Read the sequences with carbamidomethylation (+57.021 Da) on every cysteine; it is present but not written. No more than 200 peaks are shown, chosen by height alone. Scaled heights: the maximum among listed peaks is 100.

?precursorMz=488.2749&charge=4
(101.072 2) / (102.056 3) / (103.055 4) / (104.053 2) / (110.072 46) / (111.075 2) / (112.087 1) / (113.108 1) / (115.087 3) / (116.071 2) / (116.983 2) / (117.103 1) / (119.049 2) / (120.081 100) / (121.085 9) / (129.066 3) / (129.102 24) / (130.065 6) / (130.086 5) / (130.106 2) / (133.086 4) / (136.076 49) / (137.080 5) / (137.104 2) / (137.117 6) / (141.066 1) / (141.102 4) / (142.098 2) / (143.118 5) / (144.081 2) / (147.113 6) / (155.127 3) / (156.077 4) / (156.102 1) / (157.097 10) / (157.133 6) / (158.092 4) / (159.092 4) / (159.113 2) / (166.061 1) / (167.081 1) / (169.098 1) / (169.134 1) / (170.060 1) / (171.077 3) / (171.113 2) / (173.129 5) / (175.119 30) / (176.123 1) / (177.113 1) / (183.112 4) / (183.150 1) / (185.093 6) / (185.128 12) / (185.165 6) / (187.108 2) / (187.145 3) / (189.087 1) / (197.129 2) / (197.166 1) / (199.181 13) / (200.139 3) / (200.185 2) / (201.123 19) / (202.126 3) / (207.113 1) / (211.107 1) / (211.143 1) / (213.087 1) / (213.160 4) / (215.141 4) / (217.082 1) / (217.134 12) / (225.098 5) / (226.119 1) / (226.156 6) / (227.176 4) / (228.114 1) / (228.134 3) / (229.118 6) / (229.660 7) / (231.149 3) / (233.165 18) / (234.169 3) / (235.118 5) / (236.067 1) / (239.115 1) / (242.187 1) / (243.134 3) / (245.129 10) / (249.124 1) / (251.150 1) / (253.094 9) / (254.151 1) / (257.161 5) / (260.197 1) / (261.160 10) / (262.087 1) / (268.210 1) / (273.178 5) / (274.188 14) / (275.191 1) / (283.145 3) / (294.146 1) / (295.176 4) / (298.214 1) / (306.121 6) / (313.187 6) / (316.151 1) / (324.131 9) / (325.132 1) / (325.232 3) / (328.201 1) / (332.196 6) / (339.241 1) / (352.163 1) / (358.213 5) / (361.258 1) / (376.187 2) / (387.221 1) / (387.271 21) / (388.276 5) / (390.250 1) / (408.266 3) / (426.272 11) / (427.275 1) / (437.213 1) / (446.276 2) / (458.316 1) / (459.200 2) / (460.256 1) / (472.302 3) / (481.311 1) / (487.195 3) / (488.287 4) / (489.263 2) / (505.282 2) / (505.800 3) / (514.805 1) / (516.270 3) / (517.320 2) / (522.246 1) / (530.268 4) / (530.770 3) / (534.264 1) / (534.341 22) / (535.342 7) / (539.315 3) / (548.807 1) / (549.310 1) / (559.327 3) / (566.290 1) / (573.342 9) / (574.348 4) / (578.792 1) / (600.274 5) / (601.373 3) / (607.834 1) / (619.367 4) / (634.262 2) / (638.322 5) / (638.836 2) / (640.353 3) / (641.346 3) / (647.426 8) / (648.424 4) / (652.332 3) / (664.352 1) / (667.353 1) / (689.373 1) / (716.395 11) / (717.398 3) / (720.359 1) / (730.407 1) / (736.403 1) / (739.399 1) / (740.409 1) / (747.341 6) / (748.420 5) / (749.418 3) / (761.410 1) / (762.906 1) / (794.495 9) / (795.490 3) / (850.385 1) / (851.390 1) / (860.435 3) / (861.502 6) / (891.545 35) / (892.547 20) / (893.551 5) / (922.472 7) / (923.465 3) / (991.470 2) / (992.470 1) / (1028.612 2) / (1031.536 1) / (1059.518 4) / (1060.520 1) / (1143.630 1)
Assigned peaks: y1 +R = 175.119, y2 +V = 274.188, y3 +L = 387.271, y4 +F = 534.341, y5 +I = 647.426, y6 +F = 794.495, y7 +P = 891.545, y7(2+) = 446.276, y8 +H = 1028.612, y8(2+) = 514.805, y9 +D = 1143.630, y10(2+) +A = 607.834, y11(2+) +Y = 689.373, y12(2+) +F = 762.906, b2 +SP = 185.093, b3 +K = 313.187, b3(2+) = 157.097, b4 +L = 426.272, b5 +F = 573.342, b6 +Y = 736.403, b8 +AD = 922.472, b9 +H = 1059.518, b9(2+) = 530.268, b10(2+) +P = 578.792, b11(2+) +F = 652.332, y1-NH3 = 158.092, y2-NH3 = 257.161, y4-NH3 = 517.320, b2-H2O = 167.081, b3-H2O = 295.176, a9 = 1031.536, int(LV-CO) = 185.165, int(LV) = 213.160, int(PF-CO) = 217.134, int(DH-CO) = 225.098, int(PK) = 226.156, int(LF-CO) = 233.165, int(HP) = 235.118, int(KL) = 242.187, int(PF) = 245.129, int(DH) = 253.094, int(LF) = 261.160, int(ADH) = 324.131, int(PKL) = 339.241, int(PFI) = 358.213, int(YADH) = 487.195, int(PFIF) = 505.282, immonium H = 110.072, immonium R-NH3 = 112.087, immonium F = 120.081, immonium Y = 136.076, immonium H M+1 = 111.075, immonium F M+1 = 121.085, immonium Y M+1 = 137.080, y1 M+1 = 176.123, int(LF-CO) M+1 = 234.169, y2 M+1 = 275.191, int(ADH) M+1 = 325.132, y3 M+1 = 388.276, b4 M+1 = 427.275, b9(2+) M+1 = 530.770, y4 M+1 = 535.342, b5 M+1 = 574.348, y5 M+1 = 648.424, y7 M+1 = 892.547, y7 M+2 = 893.551, b9 M+1 = 1060.520
Leading candidate: SPKLFYADHPFIFLVR
Confidence: near certain, 99%
PTMs: none
Elemental formula: C97H140N22O21
Error: +7.2 ppm
Cleavages seen: 14 of 15
From protein: Serpin H1 (SERPINH1, P50454)
Position in protein: 378-393
Neutral mass: 1949.070 Da
Residues the ladder does not order: S1-P2

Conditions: The sample is from Homo sapiens. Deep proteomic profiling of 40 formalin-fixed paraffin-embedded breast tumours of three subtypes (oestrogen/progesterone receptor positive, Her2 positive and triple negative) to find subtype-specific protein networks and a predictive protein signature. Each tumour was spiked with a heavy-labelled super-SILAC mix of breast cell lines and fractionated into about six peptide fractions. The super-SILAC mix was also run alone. Conditions of this sample: material: breast tumour tissue (FFPE) spiked with super-SILAC mix. Proteins were digested with trypsin. Fragmented using HCD.